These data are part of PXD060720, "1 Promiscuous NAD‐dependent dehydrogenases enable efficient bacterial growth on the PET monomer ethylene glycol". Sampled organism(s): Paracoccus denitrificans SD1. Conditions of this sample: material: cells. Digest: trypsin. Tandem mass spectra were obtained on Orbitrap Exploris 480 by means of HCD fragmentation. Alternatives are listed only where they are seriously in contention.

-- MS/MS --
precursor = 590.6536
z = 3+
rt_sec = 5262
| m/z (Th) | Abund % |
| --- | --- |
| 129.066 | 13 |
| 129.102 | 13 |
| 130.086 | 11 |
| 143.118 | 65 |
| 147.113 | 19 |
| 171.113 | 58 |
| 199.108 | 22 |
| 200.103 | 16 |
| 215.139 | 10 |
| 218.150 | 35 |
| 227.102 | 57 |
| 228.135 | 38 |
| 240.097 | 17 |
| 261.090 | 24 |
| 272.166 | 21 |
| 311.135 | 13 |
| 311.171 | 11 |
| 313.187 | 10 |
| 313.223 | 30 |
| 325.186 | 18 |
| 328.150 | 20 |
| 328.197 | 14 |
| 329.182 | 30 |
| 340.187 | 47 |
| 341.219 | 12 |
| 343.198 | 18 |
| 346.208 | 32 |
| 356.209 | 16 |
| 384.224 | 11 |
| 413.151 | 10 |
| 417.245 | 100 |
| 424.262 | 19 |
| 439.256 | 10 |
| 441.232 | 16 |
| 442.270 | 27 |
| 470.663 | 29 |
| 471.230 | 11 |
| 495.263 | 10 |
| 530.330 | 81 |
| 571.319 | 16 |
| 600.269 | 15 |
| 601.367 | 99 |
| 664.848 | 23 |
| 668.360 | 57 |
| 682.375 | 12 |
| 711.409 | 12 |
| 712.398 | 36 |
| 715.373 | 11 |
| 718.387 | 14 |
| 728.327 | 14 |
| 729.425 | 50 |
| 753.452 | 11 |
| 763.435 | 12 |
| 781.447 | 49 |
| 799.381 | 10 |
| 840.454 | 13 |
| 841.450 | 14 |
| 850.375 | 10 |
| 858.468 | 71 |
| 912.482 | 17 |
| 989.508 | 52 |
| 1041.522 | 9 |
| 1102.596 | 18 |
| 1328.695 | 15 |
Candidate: VAGITPEIMEQALAQAK (99%)
Modifications: none
Theoretical neutral mass: 1768.9393 Da
Precursor error: -0.2 ppm
Intensity explained: 86%
Bonds covered: 14 of 16
Annotated peaks: {"y1 +K": 147.113, "y2 +A": 218.150, "y3 +Q": 346.208, "y4 +A": 417.245, "y5 +L": 530.330, "y6 +A": 601.367, "y7 +Q": 729.425, "y8 +E": 858.468, "y9 +M": 989.508, "y9(2+)": 495.263, "y10 +I": 1102.596, "y12 +PE": 1328.695, "y12(2+)": 664.848, "y13(2+) +T": 715.373, "b2 +VA": 171.113, "b3 +G": 228.135, "b4 +I": 341.219, "b5 +T": 442.270, "b7 +PE": 668.360, "b8 +I": 781.447, "b9 +M": 912.482, "b10 +E": 1041.522, "y1-H2O": 129.102, "y1-NH3": 130.086, "y3-H2O": 328.197, "y3-NH3": 329.182, "y7-NH3": 712.398, "y8-H2O": 840.454, "b8-H2O": 763.435, "a2": 143.118, "a4": 313.223, "a8": 753.452, "internal AG": 129.066, "internal TP": 199.108, "internal QA": 200.103, "internal IT": 215.139, "internal PE": 227.102, "internal ME": 261.090, "internal QAL": 313.187, "internal TPE": 328.150, "internal PEI": 340.187, "internal AGIT": 343.198, "internal QALA": 384.224, "internal ITPE": 441.232, "internal PEIM": 471.230, "internal PEIME": 600.269, "internal PEIMEQ": 728.327, "y8-H2O iso1": 841.450}